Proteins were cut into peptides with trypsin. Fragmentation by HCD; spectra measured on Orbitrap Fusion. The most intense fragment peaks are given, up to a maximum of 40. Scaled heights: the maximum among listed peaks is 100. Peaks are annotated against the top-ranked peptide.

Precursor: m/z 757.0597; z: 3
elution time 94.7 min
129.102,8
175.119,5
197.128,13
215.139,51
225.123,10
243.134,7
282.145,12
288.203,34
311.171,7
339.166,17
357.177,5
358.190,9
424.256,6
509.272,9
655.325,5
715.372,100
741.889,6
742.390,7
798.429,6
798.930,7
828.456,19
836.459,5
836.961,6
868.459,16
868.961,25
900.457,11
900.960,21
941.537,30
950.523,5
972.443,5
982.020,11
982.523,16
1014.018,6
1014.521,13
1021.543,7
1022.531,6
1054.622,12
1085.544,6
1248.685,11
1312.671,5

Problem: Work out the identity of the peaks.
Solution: 175.119 y1, 288.203 y2, 715.372 y6, 358.190 y6++, 828.456 y7, 941.537 y8, 1054.622 y9, 741.889 y13++, 798.429 y14++, 900.457 y16++, 1014.018 y19++, 243.134 b2, 357.177 b4, 868.459 y16-CH4SO++, 982.020 y19-CH4SO++, 225.123 b2-H2O, 282.145 b3-H2O, 339.166 b4-H2O, 509.272 b6-H2O, 215.139 a2, 742.390 y13++ isotope, 798.930 y14++ isotope, 868.961 y16-CH4SO++ isotope, 900.960 y16++ isotope, 982.523 y19-CH4SO++ isotope, 1014.521 y19++ isotope

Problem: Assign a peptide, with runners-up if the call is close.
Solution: EIGGLGM[+15.9949]LSM[+15.9949]GHILIPQSDLR
P(correct): 99%

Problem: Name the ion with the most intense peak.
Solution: That's y6 at m/z 715.372, in other words the last 6 residues (PQSDLR), charge 1+.

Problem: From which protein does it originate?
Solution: Pre-mRNA-processing-splicing factor 8A (PRP8A, Q9SSD2), residues 1345 to 1365; it is shared, with other genes numbering 7.

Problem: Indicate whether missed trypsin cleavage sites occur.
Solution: Zero.

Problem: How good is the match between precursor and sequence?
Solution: The m/z calculates to 757.0608, so the error is -1.5 ppm.